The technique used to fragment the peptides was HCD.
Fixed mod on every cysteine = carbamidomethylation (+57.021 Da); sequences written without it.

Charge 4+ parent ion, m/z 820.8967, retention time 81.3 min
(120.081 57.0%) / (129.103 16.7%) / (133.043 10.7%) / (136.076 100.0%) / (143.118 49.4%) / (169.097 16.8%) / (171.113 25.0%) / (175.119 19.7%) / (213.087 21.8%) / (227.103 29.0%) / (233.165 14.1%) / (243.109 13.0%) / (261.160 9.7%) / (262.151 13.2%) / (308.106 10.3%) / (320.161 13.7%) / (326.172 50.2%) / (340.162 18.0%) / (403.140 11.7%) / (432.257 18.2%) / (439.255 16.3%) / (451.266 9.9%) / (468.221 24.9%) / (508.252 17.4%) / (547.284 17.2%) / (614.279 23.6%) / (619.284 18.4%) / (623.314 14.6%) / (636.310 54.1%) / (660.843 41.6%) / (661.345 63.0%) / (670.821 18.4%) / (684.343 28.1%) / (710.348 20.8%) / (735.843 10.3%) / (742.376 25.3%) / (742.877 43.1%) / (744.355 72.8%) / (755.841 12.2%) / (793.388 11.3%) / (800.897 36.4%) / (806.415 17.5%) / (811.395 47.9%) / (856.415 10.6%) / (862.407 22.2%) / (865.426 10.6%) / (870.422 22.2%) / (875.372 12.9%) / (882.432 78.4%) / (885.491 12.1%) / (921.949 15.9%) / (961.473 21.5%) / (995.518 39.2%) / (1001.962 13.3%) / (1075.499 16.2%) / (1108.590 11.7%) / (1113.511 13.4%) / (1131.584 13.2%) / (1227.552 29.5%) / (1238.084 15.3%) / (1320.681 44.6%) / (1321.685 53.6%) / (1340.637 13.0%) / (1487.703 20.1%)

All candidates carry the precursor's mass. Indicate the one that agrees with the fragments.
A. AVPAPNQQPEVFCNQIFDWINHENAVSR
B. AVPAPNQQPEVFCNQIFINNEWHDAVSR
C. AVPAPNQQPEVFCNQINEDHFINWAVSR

Best fit: B
The b and y ion matches total 15 for A, 21 for B and 13 for C.

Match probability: 99%
Matched peaks:
- 175.119: y1
- 262.151: y2
- 432.257: y4
- 547.284: y5
- 684.343: y6
- 870.422: y7
- 1113.511: y9
- 1227.552: y10
- 614.279: y10^2
- 1340.637: y11
- 670.821: y11^2
- 1487.703: y12
- 744.355: y12^2
- 800.897: y13^2
- 921.949: y15^2
- 1001.962: y16^2
- 1075.499: y17^2
- 1238.084: y20^2
- 171.113: b2
- 806.415: b8
- 1131.584: b11
- 735.843: y12-NH3^2
- 856.415: y14-NH3^2
- 143.118: a2
- 326.172: int(PEV)
- 340.162: int(PNQ)
- 403.140: int(CNQ)
- 468.221: int(PNQQ)
- 508.252: int(PAPNQ)
- 636.310: int(PAPNQQ)
- 120.081: imm F
- 133.043: imm C(cam)